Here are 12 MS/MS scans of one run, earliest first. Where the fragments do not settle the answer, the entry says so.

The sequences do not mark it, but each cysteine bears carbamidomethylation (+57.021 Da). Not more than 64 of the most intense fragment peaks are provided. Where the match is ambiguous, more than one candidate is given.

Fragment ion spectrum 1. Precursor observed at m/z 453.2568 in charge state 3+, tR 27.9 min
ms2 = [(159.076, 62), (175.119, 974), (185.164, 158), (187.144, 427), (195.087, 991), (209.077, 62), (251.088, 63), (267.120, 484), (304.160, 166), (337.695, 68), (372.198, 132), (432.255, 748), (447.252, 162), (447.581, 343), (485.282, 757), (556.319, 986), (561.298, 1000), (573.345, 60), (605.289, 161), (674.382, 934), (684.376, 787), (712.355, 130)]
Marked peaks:
* 175.119 = y1 +R
* 304.160 = y2 +E
* 432.255 = y3 +K
* 561.298 = y4 +E
* 674.382 = y5 +L
* 337.695 = y5^2
* 372.198 = b3 +NRT
* 485.282 = b4 +L
* 556.319 = b5 +A
* 684.376 = b6 +Q
* 447.252 = prec-18^3
* 447.581 = prec-17^3
Leading candidate: NRTLAQLEKER (confidence 0.99)

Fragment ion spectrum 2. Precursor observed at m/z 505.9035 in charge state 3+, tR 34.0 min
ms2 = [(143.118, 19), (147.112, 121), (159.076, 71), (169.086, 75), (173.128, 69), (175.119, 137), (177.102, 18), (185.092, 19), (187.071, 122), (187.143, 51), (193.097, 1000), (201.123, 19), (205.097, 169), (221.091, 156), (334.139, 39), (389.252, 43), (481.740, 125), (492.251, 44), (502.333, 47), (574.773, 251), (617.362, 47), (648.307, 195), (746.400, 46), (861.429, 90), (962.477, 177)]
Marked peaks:
* 147.112 = y1 +K
* 389.252 = y3 +NK
* 502.333 = y4 +I
* 617.362 = y5 +D
* 746.400 = y6 +E
* 861.429 = y7 +D
* 962.477 = y8 +T
* 481.740 = y8^2
* 574.773 = y10^2 +GE
* 648.307 = y11^2 +F
* 221.091 = b2 +GY
* 193.097 = a2
* 159.076 = internal GE-28
* 177.102 = internal FG-28
* 187.071 = internal GE
* 205.097 = internal FG
* 334.139 = internal FGE
Leading candidate: GYFGETDEDINKK (confidence 0.99)

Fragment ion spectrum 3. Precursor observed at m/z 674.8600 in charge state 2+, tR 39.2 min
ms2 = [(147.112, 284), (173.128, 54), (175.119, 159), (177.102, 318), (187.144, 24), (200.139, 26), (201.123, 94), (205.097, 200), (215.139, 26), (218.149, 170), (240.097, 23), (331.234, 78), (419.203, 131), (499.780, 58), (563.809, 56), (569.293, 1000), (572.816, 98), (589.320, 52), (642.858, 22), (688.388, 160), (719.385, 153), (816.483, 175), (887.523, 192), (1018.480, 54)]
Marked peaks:
* 147.112 = y1 +K
* 218.149 = y2 +A
* 331.234 = y3 +L
* 589.320 = y5 +EE
* 688.388 = y6 +V
* 816.483 = y7 +K
* 887.523 = y8 +A
* 572.816 = y10^2 +EQ
* 205.097 = b2 +GF
* 1018.480 = b9
* 200.139 = y2-18
* 201.123 = y2-17
* 499.780 = y9-17^2
* 563.809 = y10-18^2
* 177.102 = a2
Leading candidate: GFEQAKVEELAK (confidence 0.99)

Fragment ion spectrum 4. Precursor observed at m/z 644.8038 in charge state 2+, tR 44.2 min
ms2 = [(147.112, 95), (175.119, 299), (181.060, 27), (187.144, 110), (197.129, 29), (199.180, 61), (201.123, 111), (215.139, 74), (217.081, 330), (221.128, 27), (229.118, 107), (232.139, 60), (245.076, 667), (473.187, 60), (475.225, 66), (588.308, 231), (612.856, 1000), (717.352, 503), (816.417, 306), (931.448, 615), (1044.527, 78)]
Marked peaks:
* 175.119 = y1 +R
* 232.139 = y2 +G
* 475.225 = y4 +NE
* 588.308 = y5 +L
* 717.352 = y6 +E
* 816.417 = y7 +V
* 931.448 = y8 +D
* 1044.527 = y9 +I
* 245.076 = b2 +DE
* 473.187 = b4 +ID
* 217.081 = a2
* 201.123 = internal ID-28
* 229.118 = internal ID
Leading candidate: DEIDVELNEGR (confidence 0.99)

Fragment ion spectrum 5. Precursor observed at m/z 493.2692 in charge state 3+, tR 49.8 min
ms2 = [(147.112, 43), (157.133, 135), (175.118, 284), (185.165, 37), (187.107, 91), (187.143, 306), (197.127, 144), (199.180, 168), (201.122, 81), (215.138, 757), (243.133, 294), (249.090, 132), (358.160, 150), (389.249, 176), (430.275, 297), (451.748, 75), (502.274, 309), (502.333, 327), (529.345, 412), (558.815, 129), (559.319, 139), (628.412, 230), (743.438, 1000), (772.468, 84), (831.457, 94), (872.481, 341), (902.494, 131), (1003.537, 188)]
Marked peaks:
* 147.112 = y1 +K
* 389.249 = y3 +NK
* 502.333 = y4 +L
* 831.457 = y7 +DDV
* 902.494 = y8 +A
* 451.748 = y8^2
* 1003.537 = y9 +T
* 502.274 = y9^2
* 558.815 = y10^2 +L
* 249.090 = b2 +M[+15.9949]T
* 559.319 = y10^2 13C
Leading candidate: M[+15.9949]TLLTADDVLNKK (confidence 0.99)

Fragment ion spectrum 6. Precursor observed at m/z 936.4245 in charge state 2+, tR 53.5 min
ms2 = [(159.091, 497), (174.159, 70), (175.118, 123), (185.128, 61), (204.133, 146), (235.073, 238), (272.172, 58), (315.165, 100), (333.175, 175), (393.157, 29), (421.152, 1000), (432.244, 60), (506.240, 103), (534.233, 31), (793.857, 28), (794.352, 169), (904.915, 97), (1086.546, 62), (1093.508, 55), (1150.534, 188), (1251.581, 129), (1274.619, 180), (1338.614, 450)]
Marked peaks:
* 204.133 = y2 +GK
* 333.175 = y3 +E
* 432.244 = y4 +V
* 1093.508 = y11
* 1150.534 = y12 +G
* 1251.581 = y13 +T
* 1338.614 = y14 +S
* 235.073 = b2 +M[+15.9949]S
* 421.152 = b3 +W
* 534.233 = b4 +I
* 315.165 = y3-18
* 1274.619 = y14-64
* 393.157 = a3
* 506.240 = a4
* 159.091 = immonium W
Leading candidate: M[+15.9949]SWISTGGGASM[+15.9949]ELVEGK (confidence 0.90)

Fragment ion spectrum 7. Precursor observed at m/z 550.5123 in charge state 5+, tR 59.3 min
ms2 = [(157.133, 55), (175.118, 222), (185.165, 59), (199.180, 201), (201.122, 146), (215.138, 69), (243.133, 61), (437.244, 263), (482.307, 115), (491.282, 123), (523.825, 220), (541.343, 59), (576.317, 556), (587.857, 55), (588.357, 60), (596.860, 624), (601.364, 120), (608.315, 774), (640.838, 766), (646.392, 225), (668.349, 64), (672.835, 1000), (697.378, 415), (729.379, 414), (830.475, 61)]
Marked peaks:
* 175.118 = y1 +R
* 491.282 = y8^2
* 608.315 = y10^2 +SM[+15.9949]
* 672.835 = y11^2 +E
* 729.379 = y12^2 +L
* 482.307 = b9^2
* 596.860 = b11^2 +TQ
* 646.392 = b12^2 +V
* 576.317 = y10-64^2
* 640.838 = y11-64^2
* 697.378 = y12-64^2
* 523.825 = b10-18^2
* 587.857 = b11-18^2
* 215.138 = internal LE-28
* 243.133 = internal LE
* 588.357 = b11-18^2 13C
Leading candidate: RQAKPVIVATQVLESM[+15.9949]IQNPRPTR (confidence 0.90)

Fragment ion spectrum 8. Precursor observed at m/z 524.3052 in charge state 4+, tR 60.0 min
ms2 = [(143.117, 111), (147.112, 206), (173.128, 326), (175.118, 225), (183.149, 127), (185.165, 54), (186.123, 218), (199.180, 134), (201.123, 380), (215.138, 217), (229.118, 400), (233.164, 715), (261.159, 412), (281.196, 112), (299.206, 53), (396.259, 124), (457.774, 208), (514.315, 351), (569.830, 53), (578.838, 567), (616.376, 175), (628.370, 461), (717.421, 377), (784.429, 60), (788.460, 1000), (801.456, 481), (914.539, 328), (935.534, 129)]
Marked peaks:
* 147.112 = y1 +K
* 801.456 = y7
* 914.539 = y8 +L
* 457.774 = y8^2
* 514.315 = y9^2 +I
* 578.838 = y10^2 +E
* 628.370 = y11^2 +V
* 186.123 = b2 +GK
* 299.206 = b3 +L
* 396.259 = b4 +P
* 784.429 = y7-17
* 569.830 = y10-18^2
* 281.196 = b3-18
* 201.123 = internal EV-28
* 229.118 = internal EV
Leading candidate: GKLPINSEVEILGIREAQK (confidence 0.50); else GKLPLNSEVEILGIREAQK (confidence 0.50)
Leucine and isoleucine cannot be told apart here.

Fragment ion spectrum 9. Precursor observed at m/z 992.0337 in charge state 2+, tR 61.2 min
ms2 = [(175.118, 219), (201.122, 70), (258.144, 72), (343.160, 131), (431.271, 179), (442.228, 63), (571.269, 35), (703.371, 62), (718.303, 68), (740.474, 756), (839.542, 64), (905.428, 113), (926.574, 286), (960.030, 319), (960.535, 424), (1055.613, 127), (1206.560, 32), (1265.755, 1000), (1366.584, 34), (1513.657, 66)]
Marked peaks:
* 175.118 = y1 +R
* 431.271 = y3 +QK
* 740.474 = y6 +PLV
* 839.542 = y7 +V
* 926.574 = y8 +S
* 1055.613 = y9 +E
* 1265.755 = y11 +PL
* 343.160 = b4
* 442.228 = b5 +V
* 571.269 = b6 +E
* 718.303 = b7 +M[+15.9949]
* 258.144 = a3
* 960.030 = prec-64^2
* 960.535 = prec-64^2 13C
Leading candidate: GDLGVEM[+15.9949]PLESVPLVQKR (confidence 0.99)

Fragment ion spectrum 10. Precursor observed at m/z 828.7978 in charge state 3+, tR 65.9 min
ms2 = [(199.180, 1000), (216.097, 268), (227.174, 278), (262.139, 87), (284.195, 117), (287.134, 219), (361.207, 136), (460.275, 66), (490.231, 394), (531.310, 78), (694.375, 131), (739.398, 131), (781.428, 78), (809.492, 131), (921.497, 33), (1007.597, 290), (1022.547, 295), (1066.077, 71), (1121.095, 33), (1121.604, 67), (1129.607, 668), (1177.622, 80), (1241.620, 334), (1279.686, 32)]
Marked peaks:
* 262.139 = y2 +DK
* 361.207 = y3 +V
* 460.275 = y4 +V
* 531.310 = y5 +A
* 694.375 = y6 +Y
* 921.497 = y8 +NL
* 1022.547 = y9 +T
* 1279.686 = y12 +GSL
* 739.398 = y14^2 +PT
* 1129.607 = y22^2
* 227.174 = b2 +LI
* 284.195 = b3 +G
* 809.492 = b8
* 1007.597 = b10 +PT
* 1121.095 = y22-17^2
* 199.180 = a2
* 216.097 = internal TN
* 1121.604 = y22-17^2 13C
Leading candidate: LIGAAQRVPTPTGSLTNLYAVVDK (confidence 0.99)

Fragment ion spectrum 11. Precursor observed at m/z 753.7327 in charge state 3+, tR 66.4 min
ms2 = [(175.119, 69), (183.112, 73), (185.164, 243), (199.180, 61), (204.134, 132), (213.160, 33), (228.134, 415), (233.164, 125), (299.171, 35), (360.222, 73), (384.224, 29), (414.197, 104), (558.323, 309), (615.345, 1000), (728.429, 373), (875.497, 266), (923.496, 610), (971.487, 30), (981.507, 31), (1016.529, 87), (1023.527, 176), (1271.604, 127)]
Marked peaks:
* 204.134 = y2 +GK
* 360.222 = y4 +GV
* 558.323 = y6 +PT
* 615.345 = y7 +G
* 728.429 = y8 +L
* 875.497 = y9 +F
* 923.496 = y18^2
* 1016.529 = y20^2 +AD
* 228.134 = b3 +AGV
* 299.171 = b4 +A
* 414.197 = b5 +D
* 1271.604 = b13
Leading candidate: AGVADPDRPTGSFLFLGPTGVGK (confidence 0.90)

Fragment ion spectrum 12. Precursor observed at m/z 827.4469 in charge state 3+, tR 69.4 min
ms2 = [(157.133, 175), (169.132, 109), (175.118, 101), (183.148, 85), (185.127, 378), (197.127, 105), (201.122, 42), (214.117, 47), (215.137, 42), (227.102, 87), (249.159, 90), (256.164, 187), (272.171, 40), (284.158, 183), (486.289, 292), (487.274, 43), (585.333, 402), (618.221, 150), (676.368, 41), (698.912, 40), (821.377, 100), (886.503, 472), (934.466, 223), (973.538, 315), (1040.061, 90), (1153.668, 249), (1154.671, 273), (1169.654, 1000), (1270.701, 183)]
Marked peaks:
* 676.368 = y6
* 886.503 = y8 +PI
* 973.538 = y9 +S
* 487.274 = y9^2
* 1169.654 = y11 +PV
* 585.333 = y11^2
* 1270.701 = y12 +T
* 185.127 = b2 +IA
* 821.377 = b8
* 934.466 = b9 +L
* 157.133 = a2
* 169.132 = internal PV-28
* 197.127 = internal PV
* 215.137 = internal LT
* 284.158 = internal PVS
Leading candidate: IASMGFDVLYLTPVSPIGTTNRK (confidence 0.90)

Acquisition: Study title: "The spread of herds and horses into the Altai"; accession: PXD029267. Ancient human dental calculus from Bronze and Iron Age burials was analysed by shotgun proteomics to detect dietary (dairy) proteins and their animal sources over time. Samples span the Early Bronze Age to the Late Iron Age, and some individuals were extracted twice with different protocols. Recorded for this sample: organism: Homo sapiens; material: dental calculus (ancient). Digestion enzyme: trypsin. Instrument used: Q Exactive HF.